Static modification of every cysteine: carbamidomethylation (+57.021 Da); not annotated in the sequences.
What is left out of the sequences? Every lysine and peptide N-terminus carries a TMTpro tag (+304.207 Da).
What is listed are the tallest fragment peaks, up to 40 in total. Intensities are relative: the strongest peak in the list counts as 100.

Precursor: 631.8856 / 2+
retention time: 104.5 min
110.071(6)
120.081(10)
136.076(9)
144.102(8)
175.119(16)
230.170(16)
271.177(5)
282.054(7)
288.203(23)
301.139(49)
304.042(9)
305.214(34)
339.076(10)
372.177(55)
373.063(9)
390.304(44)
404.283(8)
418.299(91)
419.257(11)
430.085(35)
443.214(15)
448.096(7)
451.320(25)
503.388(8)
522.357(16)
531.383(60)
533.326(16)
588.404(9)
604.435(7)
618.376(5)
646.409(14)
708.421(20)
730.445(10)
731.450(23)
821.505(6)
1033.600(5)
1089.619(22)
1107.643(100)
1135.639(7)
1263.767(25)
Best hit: LDLISELR
Confidence: very strong
Close rivals: none found
Molecular formula: C50[13C]7H100N12[15N]2O17
Precursor mass error: +0.0 ppm
Explained intensity: 30%
Bonds covered: 5 of 7
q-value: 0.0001
Taxon: Mus musculus
Precursor neutral mass: 1261.757 Da
Ions assigned:
110.071(6) none
120.081(10) none
136.076(9) none
144.102(8) none
175.119(16) y1
230.170(16) none
271.177(5) y2-NH3
282.054(7) none
288.203(23) y2
301.139(49) none
304.042(9) none
305.214(34) tag ion
339.076(10) none
372.177(55) none
373.063(9) none
390.304(44) a1
404.283(8) none
418.299(91) b1
419.257(11) none
430.085(35) none
443.214(15) none
448.096(7) none
451.320(25) none
503.388(8) none
522.357(16) none
531.383(60) none
533.326(16) b2
588.404(9) none
604.435(7) none
618.376(5) none
646.409(14) b3
708.421(20) none
730.445(10) y6
731.450(23) none
821.505(6) none
1033.600(5) none
1089.619(22) none
1107.643(100) none
1135.639(7) none
1263.767(25) none

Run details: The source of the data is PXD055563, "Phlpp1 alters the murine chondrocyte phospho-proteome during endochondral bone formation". Species sampled: Mus musculus. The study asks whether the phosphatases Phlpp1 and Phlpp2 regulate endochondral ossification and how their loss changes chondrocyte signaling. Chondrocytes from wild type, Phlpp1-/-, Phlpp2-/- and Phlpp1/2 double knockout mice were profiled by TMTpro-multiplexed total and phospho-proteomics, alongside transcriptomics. Sample conditions: material: chondrocytes; extract: total protein (unenriched); fraction: 08. Peptides were produced with trypsin as the protease. The mass spectrometer used for acquisition was Orbitrap Fusion Lumos.